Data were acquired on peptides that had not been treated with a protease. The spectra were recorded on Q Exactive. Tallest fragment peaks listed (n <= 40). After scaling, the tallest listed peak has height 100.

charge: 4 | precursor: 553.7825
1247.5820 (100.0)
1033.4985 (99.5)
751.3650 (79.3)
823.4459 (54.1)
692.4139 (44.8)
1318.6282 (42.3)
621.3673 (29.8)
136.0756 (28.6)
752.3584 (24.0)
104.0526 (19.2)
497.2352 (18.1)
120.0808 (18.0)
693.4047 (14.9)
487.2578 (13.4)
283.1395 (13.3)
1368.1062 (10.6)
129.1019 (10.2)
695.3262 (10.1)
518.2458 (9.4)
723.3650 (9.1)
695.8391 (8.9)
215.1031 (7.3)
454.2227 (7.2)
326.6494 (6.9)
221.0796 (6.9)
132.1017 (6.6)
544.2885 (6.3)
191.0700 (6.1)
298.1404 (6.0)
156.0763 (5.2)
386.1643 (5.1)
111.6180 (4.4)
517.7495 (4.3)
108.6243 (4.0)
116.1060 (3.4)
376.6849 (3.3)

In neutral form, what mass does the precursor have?
With 1.00728 as the proton mass, (m/z − 1.00728) × 4 = 2211.101 Da.

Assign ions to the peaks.
132.1017 is y1; 621.3673 is y5; 692.4139 is y6; 823.4459 is y7; 298.1404 is b4^2+; 326.6494 is b5^2+; 751.3650 is b6; 1033.4985 is b9; 1247.5820 is b11; 1318.6282 is b12; 695.3262 is b13^2+; 752.3584 is b14-NH3^2+; 723.3650 is a6; 215.1031 is internal-VD; 283.1395 is internal-PGQ; 497.2352 is internal-PGQVD; 104.0526 is M immonium; 136.0756 is Y immonium

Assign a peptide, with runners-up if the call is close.
RDWHGVPGQVDAAMAGRIYI
P(correct): 99%

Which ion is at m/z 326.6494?
m/z 326.6494 = b5^2+; the first 5 residues (RDWHG), charge 2+.

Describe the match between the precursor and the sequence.
The m/z calculates to 553.7825, so the error is +0.1 ppm.